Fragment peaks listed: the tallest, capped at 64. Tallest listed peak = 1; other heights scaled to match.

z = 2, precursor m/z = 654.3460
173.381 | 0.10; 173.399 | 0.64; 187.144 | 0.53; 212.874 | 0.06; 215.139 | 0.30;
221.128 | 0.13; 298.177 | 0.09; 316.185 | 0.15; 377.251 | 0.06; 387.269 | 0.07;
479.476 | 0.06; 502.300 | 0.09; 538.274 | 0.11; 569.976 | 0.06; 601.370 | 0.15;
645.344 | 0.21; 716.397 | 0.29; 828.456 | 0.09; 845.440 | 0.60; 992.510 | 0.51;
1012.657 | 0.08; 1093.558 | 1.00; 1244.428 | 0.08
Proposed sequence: TLTFEDVDLVR
Confidence in the match: firm, 99%
Mods: none | Theoretical neutral mass: 1306.6769 Da | Precursor error: +0.4 ppm | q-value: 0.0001 | Protein match: 1-deoxy-D-xylulose 5-phosphate reductoisomerase (dxr, A0A0D8FWS6) | Taxon: Ferrimicrobium acidiphilum | Measured neutral mass: 1306.677 Da | Residues whose order the peaks leave open: T1-L2, L9-R11
Peak identities:
387.27 → y(3)
502.30 → y(4)
601.37 → y(5)
716.40 → y(6)
845.44 → y(7)
992.51 → y(8)
1093.56 → y(9)
215.14 → b(2)
316.19 → b(3)
538.27 → y(9)-H2O++
298.18 → b(3)-H2O
187.14 → a(2)
645.34 → precursor-H2O++

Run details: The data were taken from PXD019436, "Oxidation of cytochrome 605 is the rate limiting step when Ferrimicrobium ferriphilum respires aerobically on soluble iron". The sample originates from Ferrimicrobium acidiphilum DSM 19497. The sample: run type: fraction series; strain: DSM 19497; material: cells; fraction: basic reverse phase fraction 08. Protease used: trypsin. Instrument and fragmentation method: Orbitrap Fusion, HCD.